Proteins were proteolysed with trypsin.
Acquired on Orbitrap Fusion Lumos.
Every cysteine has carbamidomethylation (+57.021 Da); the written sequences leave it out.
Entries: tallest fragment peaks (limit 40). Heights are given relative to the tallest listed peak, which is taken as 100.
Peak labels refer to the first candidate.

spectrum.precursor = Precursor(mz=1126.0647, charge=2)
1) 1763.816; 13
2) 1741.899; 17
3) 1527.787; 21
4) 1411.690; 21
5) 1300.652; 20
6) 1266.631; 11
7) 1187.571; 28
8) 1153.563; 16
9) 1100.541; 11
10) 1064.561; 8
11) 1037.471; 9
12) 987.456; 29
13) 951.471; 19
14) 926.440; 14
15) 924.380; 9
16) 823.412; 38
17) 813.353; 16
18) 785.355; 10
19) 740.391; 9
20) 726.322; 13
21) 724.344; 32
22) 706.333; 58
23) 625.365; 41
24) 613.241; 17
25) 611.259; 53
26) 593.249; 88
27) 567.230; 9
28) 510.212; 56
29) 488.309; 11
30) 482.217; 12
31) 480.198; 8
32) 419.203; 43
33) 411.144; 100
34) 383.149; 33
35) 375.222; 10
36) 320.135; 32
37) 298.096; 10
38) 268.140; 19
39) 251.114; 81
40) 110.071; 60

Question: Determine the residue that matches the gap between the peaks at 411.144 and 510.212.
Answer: Spacing 99.068 -> valine (V), residue mass 99.068.

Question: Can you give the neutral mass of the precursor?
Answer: 2250.115 Da; that is (m/z − 1.00728) times 2.

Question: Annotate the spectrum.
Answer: 375.222 = y3, 488.309 = y4, 625.365 = y5, 740.391 = y6, 987.456 = y8, 1100.541 = y9, 1187.571 = y10, 1300.652 = y11, 1527.787 = y13, 1741.899 = y15, 251.114 = b2, 411.144 = b3, 510.212 = b4, 611.259 = b5, 724.344 = b6, 823.412 = b7, 951.471 = b8, 1064.561 = b9, 1763.816 = b15, 1411.690 = y12-NH3, 593.249 = b5-H2O, 706.333 = b6-H2O, 383.149 = a3, 482.217 = a4, 298.096 = int(HC), 110.071 = immonium H

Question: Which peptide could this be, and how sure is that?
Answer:
* (+42.01)-AHCVTLVQLSISCDHLIDK, confident, 99%

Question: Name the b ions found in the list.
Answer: b2, b3, b4, b5, b6, b7, b8, b9 and b15.

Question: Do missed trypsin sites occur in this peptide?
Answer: It has none.